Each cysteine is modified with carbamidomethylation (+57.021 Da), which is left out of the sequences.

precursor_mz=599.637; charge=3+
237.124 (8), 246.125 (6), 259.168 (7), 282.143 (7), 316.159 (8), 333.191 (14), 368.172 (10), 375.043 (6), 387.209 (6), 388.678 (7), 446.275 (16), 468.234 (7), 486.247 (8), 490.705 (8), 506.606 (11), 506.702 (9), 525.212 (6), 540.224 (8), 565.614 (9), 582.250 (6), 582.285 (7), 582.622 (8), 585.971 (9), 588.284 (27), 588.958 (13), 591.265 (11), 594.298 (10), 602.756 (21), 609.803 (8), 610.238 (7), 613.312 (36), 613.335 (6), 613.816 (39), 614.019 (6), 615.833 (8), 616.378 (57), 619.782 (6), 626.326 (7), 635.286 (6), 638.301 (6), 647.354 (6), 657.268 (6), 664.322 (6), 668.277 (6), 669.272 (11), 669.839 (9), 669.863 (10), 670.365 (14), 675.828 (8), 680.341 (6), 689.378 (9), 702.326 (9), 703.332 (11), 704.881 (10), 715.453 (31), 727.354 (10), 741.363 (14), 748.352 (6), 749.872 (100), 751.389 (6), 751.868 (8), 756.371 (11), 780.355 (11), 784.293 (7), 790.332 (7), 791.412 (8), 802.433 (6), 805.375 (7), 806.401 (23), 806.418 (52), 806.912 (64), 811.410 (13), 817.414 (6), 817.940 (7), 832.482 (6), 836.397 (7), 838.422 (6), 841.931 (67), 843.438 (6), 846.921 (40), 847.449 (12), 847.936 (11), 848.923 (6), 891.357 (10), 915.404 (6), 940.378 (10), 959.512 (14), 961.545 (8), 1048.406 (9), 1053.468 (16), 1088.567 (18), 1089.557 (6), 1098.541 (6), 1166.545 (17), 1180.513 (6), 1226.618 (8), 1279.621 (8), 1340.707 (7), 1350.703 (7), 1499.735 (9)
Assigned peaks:
| m/z | ion |
|---|---|
| 282.143 | b3-NH3 |
| 316.159 | y2-NH3 |
| 333.191 | y2 |
| 387.209 | internal ICL |
| 446.275 | y3 |
| 540.224 | internal CLHE |
| 582.250 | b10-H2O(2+) |
| 591.265 | b10(2+) |
| 613.312 | y10(2+) |
| 613.816 | y10(2+)+i |
| 616.378 | y5 |
| 619.782 | b11(2+) |
| 669.863 | y11(2+) |
| 670.365 | y11(2+)+i |
| 715.453 | y6 |
| 741.363 | y12-NH3(2+) |
| 749.872 | y12(2+) |
| 806.418 | y13(2+) |
| 841.931 | y14(2+) |
| 959.512 | y8 |
| 1088.567 | y9 |
Leading candidate: NAICLHEEDVGILWK
Confidence: 65%
Other contenders: NAICIHEEDVGLLWK, probability 30%
The sequence fits with Ile and with Leu.
Observed mass: 1795.889 Da

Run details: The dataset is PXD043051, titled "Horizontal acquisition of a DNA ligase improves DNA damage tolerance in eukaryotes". Sample: Adineta vaga. The sample: material: whole animal soluble protein extract. The enzyme used for digestion was trypsin. What were the spectra measured on? timsTOF Pro.